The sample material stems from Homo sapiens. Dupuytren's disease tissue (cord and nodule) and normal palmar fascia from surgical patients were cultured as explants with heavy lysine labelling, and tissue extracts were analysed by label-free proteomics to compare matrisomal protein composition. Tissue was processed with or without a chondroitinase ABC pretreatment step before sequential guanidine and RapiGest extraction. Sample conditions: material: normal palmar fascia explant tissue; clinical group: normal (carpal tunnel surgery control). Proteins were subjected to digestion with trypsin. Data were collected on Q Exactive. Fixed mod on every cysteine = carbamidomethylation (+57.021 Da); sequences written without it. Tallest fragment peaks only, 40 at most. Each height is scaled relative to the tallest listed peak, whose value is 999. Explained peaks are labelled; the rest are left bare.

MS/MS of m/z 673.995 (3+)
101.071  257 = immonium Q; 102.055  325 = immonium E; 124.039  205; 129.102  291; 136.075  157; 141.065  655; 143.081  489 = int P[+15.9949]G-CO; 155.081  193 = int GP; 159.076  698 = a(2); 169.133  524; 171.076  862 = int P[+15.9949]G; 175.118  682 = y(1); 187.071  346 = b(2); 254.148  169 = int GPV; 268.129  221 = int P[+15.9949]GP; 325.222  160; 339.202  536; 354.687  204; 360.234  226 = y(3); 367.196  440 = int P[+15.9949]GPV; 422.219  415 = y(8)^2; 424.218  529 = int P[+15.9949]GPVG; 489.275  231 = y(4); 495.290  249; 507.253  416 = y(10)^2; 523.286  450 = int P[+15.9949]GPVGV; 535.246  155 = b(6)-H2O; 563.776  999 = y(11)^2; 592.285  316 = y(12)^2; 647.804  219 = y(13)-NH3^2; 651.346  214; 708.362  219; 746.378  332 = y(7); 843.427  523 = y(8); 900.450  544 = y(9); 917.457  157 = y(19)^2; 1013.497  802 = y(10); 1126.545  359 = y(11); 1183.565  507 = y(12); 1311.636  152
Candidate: GEP[+15.9949]GPVGVQGP[+15.9949]P[+15.9949]GPAGEEGKR (leaning, 70%) / anything else (doubtful, 30%)